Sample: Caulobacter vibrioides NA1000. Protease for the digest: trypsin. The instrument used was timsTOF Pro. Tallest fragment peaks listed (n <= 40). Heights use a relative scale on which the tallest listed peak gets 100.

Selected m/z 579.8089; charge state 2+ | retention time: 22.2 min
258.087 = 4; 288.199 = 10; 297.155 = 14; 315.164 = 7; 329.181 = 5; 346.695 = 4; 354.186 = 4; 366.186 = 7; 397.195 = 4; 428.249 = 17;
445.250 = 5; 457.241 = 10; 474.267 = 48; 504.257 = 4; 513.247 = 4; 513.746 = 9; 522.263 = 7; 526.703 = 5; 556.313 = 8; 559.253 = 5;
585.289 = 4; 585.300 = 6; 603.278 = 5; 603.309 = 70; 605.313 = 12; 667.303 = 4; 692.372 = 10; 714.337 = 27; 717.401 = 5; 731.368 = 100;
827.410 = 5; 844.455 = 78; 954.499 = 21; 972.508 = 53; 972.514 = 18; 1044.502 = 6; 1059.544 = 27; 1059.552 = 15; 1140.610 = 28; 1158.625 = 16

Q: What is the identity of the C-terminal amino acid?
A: That is arginine (R).

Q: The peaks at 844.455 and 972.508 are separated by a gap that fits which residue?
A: Delta = 128.053; match: glutamine (Q) (residue mass 128.059).

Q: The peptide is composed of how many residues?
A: 10 residues long.

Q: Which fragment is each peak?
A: y_2+ +IR = 288.199; y_4+ +GE = 474.267; y_5+ +E = 603.309; y_6+ +Q = 731.368; y_6++ = 366.186; y_7+ +L = 844.455; y_8+ +Q = 972.508; y_9+ +S = 1059.544; b_3+ +VSQ = 315.164; b_4+ +L = 428.249; b_5+ +Q = 556.313; y_4-NH3+ = 457.241; y_5-H2O+ = 585.300; y_6-NH3+ = 714.337; y_8-H2O+ = 954.499; b_3-H2O+ = 297.155; int SQL = 329.181

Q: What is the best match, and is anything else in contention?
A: VSQLQEGEIR
Estimated probability: 0.99
Close rivals: none in contention

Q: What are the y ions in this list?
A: y2, y4, y5, y6, y7, y8 and y9.

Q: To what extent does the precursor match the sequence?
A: The deviation from the calculated m/z of 579.8093 is -0.7 ppm.